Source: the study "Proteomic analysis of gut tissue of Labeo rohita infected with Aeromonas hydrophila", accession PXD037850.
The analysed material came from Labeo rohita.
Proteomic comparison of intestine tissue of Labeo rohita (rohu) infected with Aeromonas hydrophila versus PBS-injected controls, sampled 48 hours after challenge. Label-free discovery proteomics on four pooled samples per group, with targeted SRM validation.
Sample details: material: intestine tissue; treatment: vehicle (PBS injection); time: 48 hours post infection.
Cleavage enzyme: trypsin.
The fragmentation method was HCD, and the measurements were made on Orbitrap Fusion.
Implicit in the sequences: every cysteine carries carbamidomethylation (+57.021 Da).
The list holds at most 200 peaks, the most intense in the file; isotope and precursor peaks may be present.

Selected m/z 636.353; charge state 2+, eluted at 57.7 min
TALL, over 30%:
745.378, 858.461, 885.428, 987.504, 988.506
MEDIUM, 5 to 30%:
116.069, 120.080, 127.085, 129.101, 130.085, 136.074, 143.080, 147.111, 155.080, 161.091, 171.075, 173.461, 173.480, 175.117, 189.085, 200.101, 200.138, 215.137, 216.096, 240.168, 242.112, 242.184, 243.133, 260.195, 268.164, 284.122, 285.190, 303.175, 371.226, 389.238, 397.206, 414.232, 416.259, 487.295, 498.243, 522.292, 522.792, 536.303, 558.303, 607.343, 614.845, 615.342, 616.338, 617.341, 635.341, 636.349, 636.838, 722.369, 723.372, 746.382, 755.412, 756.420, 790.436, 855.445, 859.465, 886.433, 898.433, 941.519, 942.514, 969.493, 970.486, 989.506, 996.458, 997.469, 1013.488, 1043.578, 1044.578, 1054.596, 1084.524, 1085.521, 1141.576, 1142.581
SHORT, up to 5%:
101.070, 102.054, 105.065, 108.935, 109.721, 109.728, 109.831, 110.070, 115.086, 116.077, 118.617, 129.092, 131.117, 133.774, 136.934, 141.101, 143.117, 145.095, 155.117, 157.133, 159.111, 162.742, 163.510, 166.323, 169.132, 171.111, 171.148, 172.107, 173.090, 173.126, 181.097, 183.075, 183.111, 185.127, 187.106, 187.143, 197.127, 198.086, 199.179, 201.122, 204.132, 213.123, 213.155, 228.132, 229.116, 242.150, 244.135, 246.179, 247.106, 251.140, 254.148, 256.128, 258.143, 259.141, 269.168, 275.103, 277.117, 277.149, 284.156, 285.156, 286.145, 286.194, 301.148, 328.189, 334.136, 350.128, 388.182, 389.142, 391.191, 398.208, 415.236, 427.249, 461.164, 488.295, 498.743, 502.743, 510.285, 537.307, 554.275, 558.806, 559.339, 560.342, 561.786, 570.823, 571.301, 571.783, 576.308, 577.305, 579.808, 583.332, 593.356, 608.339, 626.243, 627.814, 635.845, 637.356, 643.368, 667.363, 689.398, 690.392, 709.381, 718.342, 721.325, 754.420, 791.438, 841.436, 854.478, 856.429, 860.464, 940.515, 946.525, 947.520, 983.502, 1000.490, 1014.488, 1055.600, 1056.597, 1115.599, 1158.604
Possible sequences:
1. (carb)-IKELEEALQR, probability 0.75
2. IK(carb)ELEEALQR, probability 0.15
Neutral mass: 1270.691 Da
Labelled peaks under the best match: 101.070 immonium Q, 102.054 immonium E, 129.101 a1, 175.117 y1, 268.164 b2-NH3, 269.168 b2-NH3 isotope, 285.190 b2, 286.194 b2 isotope, 303.175 y2, 371.226 int(KEL), 397.206 b3-NH3, 398.208 b3-NH3 isotope, 414.232 b3, 415.236 b3 isotope, 416.259 y3, 487.295 y4, 488.295 y4 isotope, 510.285 b4-NH3, 558.303 y9^2+, 558.806 y9^2+ isotope, 616.338 y5, 617.341 y5 isotope, 636.349 prec^2+, 745.378 y6, 746.382 y6 isotope, 841.436 y7-NH3, 856.429 b7, 858.461 y7, 859.465 y7 isotope, 860.464 y7 2nd isotope, 969.493 y8-H2O, 987.504 y8, 988.506 y8 isotope, 989.506 y8 2nd isotope, 1115.599 y9